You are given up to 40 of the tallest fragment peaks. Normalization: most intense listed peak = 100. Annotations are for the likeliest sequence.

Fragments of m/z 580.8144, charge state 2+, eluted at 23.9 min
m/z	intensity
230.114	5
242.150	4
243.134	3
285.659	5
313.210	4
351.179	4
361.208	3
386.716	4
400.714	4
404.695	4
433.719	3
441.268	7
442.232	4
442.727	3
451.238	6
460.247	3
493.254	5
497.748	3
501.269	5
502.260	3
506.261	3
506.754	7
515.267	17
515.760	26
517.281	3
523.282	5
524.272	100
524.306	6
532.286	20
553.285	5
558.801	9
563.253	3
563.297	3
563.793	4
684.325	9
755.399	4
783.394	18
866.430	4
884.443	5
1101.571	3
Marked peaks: 242.150 -> y2-H2O, 243.134 -> y2-NH3, 285.659 -> b4++, 313.210 -> b2, 351.179 -> b5++, 361.208 -> y3, 400.714 -> b6++, 441.268 -> b3, 442.232 -> b7-H2O++, 442.727 -> b7-NH3++, 451.238 -> b7++, 506.261 -> b8-H2O++, 506.754 -> b8-NH3++, 515.267 -> b8++, 553.285 -> b4-NH3, 684.325 -> b5-NH3, 783.394 -> b6-NH3, 884.443 -> b7-NH3
Candidate peptides: {"RRQEMVTQL": "very strong"}
Bonds covered: 7 of 8
Protein: Tyrosine-protein kinase Fes/Fps (FES, P07332)
Neutral mass: 1159.614 Da

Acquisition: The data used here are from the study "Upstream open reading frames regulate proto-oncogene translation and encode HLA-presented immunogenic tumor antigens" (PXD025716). The sample was sourced from Homo sapiens. The sample: material: CD34-enriched hematopoietic progenitor cells from mobilized blood; clinical group: benign (no hematological malignancy); extract: HLA class I peptides (W6/32 immunoaffinity); method: nano-LC-MS/MS, Orbitrap Fusion Lumos, CID, positive. Digestion: none; peptides measured without protease treatment. Ion dissociation was performed by CID.